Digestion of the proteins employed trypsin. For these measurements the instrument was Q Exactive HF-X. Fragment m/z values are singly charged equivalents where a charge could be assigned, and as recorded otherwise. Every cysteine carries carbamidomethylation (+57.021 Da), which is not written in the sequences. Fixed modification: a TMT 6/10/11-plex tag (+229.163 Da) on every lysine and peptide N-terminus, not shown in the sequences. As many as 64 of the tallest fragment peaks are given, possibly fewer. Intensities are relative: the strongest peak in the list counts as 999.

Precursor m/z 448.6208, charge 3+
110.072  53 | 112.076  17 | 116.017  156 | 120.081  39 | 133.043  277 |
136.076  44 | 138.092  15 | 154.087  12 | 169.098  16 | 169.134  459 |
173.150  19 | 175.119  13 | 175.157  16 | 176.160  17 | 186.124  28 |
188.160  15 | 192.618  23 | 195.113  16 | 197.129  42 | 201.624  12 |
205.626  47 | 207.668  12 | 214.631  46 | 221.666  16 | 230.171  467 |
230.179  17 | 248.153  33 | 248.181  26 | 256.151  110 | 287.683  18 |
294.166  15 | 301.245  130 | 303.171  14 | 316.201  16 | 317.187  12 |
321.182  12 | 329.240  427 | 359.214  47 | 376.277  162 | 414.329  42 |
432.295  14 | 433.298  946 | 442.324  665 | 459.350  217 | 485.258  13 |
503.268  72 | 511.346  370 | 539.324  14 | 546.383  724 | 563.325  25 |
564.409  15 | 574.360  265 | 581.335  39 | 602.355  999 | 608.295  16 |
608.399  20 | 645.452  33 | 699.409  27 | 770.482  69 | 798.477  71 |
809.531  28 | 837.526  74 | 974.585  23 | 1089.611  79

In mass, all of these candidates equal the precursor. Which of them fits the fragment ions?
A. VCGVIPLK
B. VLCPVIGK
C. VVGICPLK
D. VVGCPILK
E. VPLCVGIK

B fits best.

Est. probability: 99%
Peak labels:
133.04 → imm. C(cam)
169.13 → int(PV-CO)
197.13 → int(PV)
230.17 → whole tag
301.25 → a1
329.24 → b1
376.28 → y1
414.33 → a2
433.30 → y2
442.32 → b2
546.38 → y3
574.36 → a3
602.36 → b3
645.45 → y4
699.41 → b4
770.48 → a5
798.48 → b5